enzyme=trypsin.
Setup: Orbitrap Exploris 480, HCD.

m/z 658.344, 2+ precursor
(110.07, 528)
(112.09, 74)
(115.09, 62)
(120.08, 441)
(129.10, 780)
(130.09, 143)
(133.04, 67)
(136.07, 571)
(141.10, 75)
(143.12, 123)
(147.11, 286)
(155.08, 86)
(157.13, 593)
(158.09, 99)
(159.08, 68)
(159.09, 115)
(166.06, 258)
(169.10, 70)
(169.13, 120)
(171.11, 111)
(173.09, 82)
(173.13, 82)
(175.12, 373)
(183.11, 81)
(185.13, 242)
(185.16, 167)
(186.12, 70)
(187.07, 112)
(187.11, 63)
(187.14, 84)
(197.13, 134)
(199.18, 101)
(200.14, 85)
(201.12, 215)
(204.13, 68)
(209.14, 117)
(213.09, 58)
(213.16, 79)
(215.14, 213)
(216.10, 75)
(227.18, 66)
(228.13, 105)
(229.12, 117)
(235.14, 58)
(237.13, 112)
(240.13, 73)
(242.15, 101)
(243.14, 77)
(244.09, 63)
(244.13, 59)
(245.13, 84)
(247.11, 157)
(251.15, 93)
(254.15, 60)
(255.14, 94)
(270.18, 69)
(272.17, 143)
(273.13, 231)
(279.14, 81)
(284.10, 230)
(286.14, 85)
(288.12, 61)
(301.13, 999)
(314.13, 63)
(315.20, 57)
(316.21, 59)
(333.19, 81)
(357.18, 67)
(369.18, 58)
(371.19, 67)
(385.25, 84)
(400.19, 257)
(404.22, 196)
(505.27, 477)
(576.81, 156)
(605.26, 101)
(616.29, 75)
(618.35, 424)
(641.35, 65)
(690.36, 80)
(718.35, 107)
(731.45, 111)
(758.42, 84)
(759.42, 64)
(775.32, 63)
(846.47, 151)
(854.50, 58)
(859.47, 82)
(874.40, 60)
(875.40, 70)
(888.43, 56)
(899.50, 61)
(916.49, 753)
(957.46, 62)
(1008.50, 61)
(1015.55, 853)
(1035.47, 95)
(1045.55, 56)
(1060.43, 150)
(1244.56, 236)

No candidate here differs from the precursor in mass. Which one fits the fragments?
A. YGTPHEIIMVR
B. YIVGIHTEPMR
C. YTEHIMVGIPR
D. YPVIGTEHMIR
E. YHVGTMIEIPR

Candidate E. b and y ions matched: 3 for A, 2 for B, 5 for C, 2 for D and 10 for E.

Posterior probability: 0.99
Assigned peaks: 110.07 is immonium H, 112.09 is immonium R-NH3, 136.07 is immonium Y, 158.09 is y1-NH3+, 175.12 is y1+, 255.14 is y2-NH3+, 272.17 is y2+, 273.13 is a2+, 301.13 is b2+, 385.25 is y3+, 400.19 is b3+, 576.81 is y10++, 758.42 is y6+, 859.47 is y7+, 916.49 is y8+, 1015.55 is y9+